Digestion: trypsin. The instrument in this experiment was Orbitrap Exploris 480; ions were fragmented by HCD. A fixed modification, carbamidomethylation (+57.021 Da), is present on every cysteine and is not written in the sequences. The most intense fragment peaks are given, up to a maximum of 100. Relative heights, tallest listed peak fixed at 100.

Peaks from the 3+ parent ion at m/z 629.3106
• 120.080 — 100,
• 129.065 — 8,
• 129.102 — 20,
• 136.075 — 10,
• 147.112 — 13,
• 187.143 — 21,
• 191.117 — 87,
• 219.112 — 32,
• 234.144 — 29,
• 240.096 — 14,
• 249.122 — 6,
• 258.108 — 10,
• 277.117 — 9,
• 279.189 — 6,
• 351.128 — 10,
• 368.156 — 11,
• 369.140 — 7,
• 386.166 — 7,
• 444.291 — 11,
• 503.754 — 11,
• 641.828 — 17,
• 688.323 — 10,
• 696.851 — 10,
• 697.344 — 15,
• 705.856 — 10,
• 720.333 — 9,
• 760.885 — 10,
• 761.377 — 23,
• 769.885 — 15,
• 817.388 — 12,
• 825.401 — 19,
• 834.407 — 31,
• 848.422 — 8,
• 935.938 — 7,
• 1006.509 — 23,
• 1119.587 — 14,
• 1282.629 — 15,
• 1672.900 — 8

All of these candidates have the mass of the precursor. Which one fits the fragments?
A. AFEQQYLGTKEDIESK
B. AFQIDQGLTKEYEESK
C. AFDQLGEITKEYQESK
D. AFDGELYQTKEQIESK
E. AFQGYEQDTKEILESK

Final answer: A, AFEQQYLGTKEDIESK. Matched fragment ions of the b and y series: 12 for A, 4 for B, 4 for C, 4 for D and 4 for E.

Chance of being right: 0.99
Peak identities: 147.11: y1+; 234.14: y2+; 720.33: y6+; 848.42: y7+; 1006.51: y9+; 503.75: y9++; 1119.59: y10+; 641.83: y11++; 705.86: y12++; 769.89: y13++; 834.41: y14++; 219.11: b2+; 129.10: y1-H2O+; 696.85: y12-H2O++; 697.34: y12-NH3++; 760.89: y13-H2O++; 761.38: y13-NH3++; 825.40: y14-H2O++; 191.12: a2+; 240.10: int. EQ-H2O; 249.12: int. FE-CO; 258.11: int. EQ; 277.12: int. FE; 368.16: int. EQQ-H2O; 386.17: int. EQQ; 120.08: immonium F; 136.08: immonium Y